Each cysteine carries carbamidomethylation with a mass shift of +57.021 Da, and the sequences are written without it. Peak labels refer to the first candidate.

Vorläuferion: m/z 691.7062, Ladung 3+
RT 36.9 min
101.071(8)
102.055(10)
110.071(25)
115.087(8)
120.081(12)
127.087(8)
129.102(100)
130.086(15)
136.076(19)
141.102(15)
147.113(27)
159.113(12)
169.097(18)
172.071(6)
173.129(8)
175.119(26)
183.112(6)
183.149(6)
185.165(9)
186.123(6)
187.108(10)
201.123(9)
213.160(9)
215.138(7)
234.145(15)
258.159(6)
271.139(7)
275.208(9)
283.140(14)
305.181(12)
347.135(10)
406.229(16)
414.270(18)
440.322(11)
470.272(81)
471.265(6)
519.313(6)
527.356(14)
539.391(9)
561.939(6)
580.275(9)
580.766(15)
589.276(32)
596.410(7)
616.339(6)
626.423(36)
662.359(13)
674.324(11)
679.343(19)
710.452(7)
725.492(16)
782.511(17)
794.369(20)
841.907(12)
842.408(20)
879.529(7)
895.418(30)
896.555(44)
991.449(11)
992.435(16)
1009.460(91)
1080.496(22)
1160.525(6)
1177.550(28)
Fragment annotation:
m/z 147.113: y1 +K
m/z 234.145: y2 +S
m/z 305.181: y3 +A
m/z 406.229: y4 +T
m/z 519.313: y5 +L
m/z 679.343: y6 +C
m/z 794.369: y7 +N(+0.98)
m/z 895.418: y8 +T
m/z 1009.460: y9 +N
m/z 1080.496: y10 +A
m/z 1177.550: y11 +P
m/z 589.276: y11^2+
m/z 187.108: b2 +SV
m/z 414.270: b4 +KV
m/z 527.356: b5 +I
m/z 626.423: b6 +V
m/z 725.492: b7 +V
m/z 782.511: b8 +G
m/z 896.555: b9 +N
m/z 129.102: y1-18
m/z 130.086: y1-17
m/z 991.449: y9-18
m/z 992.435: y9-17
m/z 1160.525: y11-17
m/z 580.275: y11-18^2+
m/z 580.766: y11-17^2+
m/z 169.097: b2-18
m/z 879.529: b9-17
m/z 159.113: a2
m/z 172.071: internal GN
m/z 185.165: internal VI-28
m/z 213.160: internal VI
m/z 215.138: internal LT
m/z 271.139: internal VGN
m/z 283.140: internal NPA
m/z 440.322: internal VKVI
First choice: SVKVIVVGNPANTN(+0.98)CLTASK
Certainty: 99%
Modifications: deamidation on N14
Mass error: +1.5 ppm
Share of listed intensity explained: 67%
Bonds covered: 17 of 19
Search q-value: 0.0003
Precursor neutral mass: 2072.097 Da
Residues whose order the peaks leave open: S1-V2, K3-V4

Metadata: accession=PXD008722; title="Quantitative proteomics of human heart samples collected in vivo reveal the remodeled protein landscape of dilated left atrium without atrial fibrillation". The sample under study is from Homo sapiens. Proteins were proteolysed with trypsin. The instrument was Q Exactive, and the fragmentation method was HCD.